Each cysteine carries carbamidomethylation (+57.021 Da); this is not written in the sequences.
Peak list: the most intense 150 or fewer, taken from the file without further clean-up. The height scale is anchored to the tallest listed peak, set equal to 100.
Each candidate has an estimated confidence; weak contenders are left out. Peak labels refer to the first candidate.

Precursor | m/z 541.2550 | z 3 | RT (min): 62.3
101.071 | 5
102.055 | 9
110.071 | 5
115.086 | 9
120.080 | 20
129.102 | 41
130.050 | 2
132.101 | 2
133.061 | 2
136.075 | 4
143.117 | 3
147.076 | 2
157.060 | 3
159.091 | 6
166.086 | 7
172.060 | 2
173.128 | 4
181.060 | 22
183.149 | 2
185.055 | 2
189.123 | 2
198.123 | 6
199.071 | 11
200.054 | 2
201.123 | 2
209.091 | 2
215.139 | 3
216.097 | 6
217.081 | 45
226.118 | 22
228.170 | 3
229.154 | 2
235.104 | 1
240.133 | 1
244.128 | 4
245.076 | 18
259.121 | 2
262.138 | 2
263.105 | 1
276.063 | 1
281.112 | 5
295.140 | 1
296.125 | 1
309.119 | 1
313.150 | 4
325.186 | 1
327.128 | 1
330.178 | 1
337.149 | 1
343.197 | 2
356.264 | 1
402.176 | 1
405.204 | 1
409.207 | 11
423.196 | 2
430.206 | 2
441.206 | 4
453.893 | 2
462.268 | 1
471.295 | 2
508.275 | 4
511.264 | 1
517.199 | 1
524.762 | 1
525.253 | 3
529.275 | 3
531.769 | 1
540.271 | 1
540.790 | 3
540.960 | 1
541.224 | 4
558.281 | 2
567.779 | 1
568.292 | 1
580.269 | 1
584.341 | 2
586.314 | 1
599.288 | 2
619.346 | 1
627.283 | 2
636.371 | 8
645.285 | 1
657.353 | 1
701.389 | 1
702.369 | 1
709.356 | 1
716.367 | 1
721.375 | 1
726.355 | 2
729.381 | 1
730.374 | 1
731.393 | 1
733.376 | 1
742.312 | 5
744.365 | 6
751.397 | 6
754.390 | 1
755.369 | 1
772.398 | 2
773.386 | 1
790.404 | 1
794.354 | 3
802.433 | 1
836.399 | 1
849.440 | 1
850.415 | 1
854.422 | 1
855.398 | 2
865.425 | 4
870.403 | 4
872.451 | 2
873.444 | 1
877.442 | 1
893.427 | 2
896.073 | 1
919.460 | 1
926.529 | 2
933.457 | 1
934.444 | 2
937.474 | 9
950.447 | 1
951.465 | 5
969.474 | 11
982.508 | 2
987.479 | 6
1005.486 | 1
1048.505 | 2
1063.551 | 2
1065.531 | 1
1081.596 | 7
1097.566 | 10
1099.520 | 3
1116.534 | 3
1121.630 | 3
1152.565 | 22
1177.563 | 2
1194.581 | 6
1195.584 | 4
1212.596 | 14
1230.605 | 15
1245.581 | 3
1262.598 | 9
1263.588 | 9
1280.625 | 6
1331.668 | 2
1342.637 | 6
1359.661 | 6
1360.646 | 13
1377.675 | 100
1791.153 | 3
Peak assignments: 166.086 -> y1 +F | 281.112 -> y2 +D | 409.207 -> y3 +K | 508.275 -> y4 +V | 636.371 -> y5 +K | 751.397 -> y6 +D | 937.474 -> y7 +W | 1065.531 -> y8 +Q | 1152.565 -> y9 +S | 1280.625 -> y10 +Q | 1377.675 -> y11 +P | 245.076 -> b2 +DE | 263.105 -> y2-H2O | 619.346 -> y5-NH3 | 919.460 -> y7-H2O | 1048.505 -> y8-NH3 | 524.762 -> y8-NH3^2+ | 567.779 -> y9-H2O^2+ | 1359.661 -> y11-H2O | 1360.646 -> y11-NH3 | 217.081 -> a2 | 198.123 -> internal PQ-CO | 216.097 -> internal QS | 226.118 -> internal PQ | 228.170 -> internal KV | 244.128 -> internal DK | 295.140 -> internal PQS-H2O | 313.150 -> internal PQS | 343.197 -> internal DKV | 356.264 -> internal KVK | 402.176 -> internal SQW | 430.206 -> internal WDK | 441.206 -> internal PQSQ | 471.295 -> internal DKVK | 517.199 -> internal SQWD | 529.275 -> internal WDKV | 627.283 -> internal PQSQW | 742.312 -> internal PQSQWD | 101.071 -> Imm-Q | 102.055 -> Imm-E | 120.080 -> Imm-F | 159.091 -> Imm-W
Best match: DEPQSQWDKVKDF - very strong
Modified residues: none; Intensity explained: 52%; Cleavages seen: 11 of 12; Protein: Apolipoprotein A-I (Apoa1, Q00623); Protein positions: 25-37; Taxon: Mus musculus; Order not fixed by the main ion series: D1-E2

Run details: The sample under study is from Mus musculus. The peptides were not produced by a protease digestion step. Instrument used: Q Exactive.